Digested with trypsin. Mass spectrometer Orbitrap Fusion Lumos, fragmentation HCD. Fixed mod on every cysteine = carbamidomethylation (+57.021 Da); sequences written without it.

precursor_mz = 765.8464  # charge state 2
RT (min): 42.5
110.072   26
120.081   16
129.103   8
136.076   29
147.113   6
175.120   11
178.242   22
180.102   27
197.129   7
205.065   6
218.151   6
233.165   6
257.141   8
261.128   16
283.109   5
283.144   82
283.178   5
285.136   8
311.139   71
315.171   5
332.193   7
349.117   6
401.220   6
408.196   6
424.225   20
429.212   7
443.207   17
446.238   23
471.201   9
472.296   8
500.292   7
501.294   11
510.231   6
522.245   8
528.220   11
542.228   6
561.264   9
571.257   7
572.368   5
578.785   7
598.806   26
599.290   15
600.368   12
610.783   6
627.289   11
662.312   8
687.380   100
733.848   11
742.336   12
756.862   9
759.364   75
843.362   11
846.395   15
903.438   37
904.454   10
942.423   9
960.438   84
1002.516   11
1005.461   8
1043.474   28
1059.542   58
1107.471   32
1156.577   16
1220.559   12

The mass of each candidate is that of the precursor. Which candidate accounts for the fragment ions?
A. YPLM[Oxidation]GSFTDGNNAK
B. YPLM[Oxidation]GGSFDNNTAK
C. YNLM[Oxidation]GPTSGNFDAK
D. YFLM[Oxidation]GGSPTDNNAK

Candidate D.

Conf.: 99%
Assignments: 120.081 [imm. F]; 129.103 [y(1)-H2O]; 136.076 [imm. Y]; 147.113 [y(1)]; 205.065 [internal M[Oxidation]G]; 218.151 [y(2)]; 261.128 [internal LM[Oxidation]]; 283.144 [a(2)]; 311.139 [b(2)]; 332.193 [y(3)]; 349.117 [internal M[Oxidation]GGS]; 408.196 [internal FLM[Oxidation]]; 424.225 [b(3)]; 429.212 [y(4)-NH3]; 443.207 [y(9)-H2O 2+]; 446.238 [y(4)]; 561.264 [y(5)]; 571.257 [b(4)]; 578.785 [y(12)-CH4SO 2+]; 610.783 [y(12) 2+]; 662.312 [y(6)]; 733.848 [prec-CH4SO 2+]; 742.336 [y(7)-NH3]; 759.364 [y(7)]; 846.395 [y(8)]; 942.423 [y(10)-H2O]; 960.438 [y(10)]; 1043.474 [y(11)-CH4SO]; 1107.471 [y(11)]; 1220.559 [y(12)]